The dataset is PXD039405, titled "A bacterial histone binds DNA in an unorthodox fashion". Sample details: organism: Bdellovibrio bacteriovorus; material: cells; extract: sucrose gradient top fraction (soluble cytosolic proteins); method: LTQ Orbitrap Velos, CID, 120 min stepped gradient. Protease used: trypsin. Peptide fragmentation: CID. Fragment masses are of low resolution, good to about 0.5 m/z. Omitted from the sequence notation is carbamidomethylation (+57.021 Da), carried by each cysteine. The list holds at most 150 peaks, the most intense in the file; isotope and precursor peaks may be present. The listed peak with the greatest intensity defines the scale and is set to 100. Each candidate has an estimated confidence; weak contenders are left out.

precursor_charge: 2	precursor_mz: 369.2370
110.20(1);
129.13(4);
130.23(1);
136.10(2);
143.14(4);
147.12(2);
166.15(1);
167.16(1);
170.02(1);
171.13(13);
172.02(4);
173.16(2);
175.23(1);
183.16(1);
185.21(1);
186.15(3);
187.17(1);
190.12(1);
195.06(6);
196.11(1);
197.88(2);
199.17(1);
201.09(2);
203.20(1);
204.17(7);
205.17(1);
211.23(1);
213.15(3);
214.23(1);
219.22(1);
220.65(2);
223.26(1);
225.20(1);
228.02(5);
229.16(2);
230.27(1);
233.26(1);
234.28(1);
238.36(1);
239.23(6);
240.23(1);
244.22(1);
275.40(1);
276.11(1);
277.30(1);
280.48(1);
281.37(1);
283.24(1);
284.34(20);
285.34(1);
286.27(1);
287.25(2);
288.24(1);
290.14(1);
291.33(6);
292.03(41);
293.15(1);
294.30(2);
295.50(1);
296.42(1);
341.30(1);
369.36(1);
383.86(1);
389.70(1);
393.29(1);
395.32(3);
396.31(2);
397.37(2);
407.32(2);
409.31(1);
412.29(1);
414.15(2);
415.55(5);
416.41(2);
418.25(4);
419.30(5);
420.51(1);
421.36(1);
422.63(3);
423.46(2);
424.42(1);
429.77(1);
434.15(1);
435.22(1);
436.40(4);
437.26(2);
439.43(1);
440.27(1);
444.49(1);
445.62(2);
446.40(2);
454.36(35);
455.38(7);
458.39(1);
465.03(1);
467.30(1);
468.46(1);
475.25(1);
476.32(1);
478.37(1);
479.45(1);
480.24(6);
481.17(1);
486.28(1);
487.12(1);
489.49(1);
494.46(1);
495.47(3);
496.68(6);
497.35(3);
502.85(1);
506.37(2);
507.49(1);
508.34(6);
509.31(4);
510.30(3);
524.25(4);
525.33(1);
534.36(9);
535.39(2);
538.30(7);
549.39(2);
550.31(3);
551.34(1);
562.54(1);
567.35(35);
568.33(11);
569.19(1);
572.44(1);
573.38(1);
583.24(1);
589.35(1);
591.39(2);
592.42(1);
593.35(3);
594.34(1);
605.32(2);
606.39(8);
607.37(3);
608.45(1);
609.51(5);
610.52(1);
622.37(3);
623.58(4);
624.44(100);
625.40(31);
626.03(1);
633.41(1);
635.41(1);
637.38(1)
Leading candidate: IGLLHGK
Match confidence: 99%
Modified residues: none; Molecular formula: C34H60N10O8; Precursor mass error: -0.2 ppm; Backbone bonds with an ion: 4 of 6; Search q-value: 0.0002; Protein match: ATP-dependent DNA helicase RecG (B9G79_07595, A0A1Z3NDA2); Residues: 515-521; Taxon: Bdellovibrio bacteriovorus; Measured neutral mass: 736.459 Da; Order not shown by the fragments: L4-H5, G6-K7
Identified fragments: 129.13 = y1-H2O, 143.14 = a2, 171.13 = b2, 186.15 = y2-H2O, 204.17 = y2, 284.34 = b3 or y5++, 454.36 = y4, 455.38 = y4 M+1, 534.36 = b5, 535.39 = b5 M+1, 549.39 = y5-H2O, 567.35 = y5, 568.33 = y5 M+1, 606.39 = y6-H2O, 624.44 = y6, 625.40 = y6 M+1